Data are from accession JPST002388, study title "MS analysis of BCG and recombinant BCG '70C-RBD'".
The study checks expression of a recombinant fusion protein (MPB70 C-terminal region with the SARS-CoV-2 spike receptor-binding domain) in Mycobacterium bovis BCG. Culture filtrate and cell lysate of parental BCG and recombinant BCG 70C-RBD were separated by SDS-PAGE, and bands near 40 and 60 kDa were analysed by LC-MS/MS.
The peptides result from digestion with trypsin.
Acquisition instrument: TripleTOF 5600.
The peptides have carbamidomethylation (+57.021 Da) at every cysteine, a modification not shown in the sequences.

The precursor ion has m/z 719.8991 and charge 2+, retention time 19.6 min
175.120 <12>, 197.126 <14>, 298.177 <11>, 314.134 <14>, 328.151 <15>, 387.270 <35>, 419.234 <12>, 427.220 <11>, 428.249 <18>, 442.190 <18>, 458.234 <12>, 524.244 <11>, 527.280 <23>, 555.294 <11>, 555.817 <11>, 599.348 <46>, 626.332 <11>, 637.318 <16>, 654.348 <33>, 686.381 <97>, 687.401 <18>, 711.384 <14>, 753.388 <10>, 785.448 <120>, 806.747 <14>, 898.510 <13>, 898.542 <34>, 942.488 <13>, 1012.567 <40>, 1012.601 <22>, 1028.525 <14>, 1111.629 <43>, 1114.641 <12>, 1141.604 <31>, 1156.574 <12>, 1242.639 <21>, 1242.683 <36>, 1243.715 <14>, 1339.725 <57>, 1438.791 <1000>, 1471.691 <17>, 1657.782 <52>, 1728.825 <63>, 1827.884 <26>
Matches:
1. VPTENLVSPDLVR | 99%
Modifications: none
Mass error: +0.6 ppm
Matched intensity: 78%
Order taken from the database: P9-D10, L11-V12
Ion assignments:
175.120 <12> [y1], 197.126 <14> [b2], 298.177 <11> [b3], 314.134 <14> [?], 328.151 <15> [int PTE], 387.270 <35> [y3], 419.234 <12> [?], 427.220 <11> [b4], 428.249 <18> [?], 442.190 <18> [int PTEN], 458.234 <12> [?], 524.244 <11> [b5-NH3], 527.280 <23> [?], 555.294 <11> [?], 555.817 <11> [?], 599.348 <46> [y5], 626.332 <11> [?], 637.318 <16> [b6-NH3], 654.348 <33> [b6], 686.381 <97> [y6], 687.401 <18> [?], 711.384 <14> [precursor-NH3^2], 753.388 <10> [?], 785.448 <120> [y7], 806.747 <14> [?], 898.510 <13> [?], 898.542 <34> [y8], 942.488 <13> [?], 1012.567 <40> [y9], 1012.601 <22> [?], 1028.525 <14> [?], 1111.629 <43> [?], 1114.641 <12> [?], 1141.604 <31> [y10], 1156.574 <12> [?], 1242.639 <21> [?], 1242.683 <36> [y11], 1243.715 <14> [?], 1339.725 <57> [y12], 1438.791 <1000> [precursor], 1471.691 <17> [?], 1657.782 <52> [?], 1728.825 <63> [?], 1827.884 <26> [?]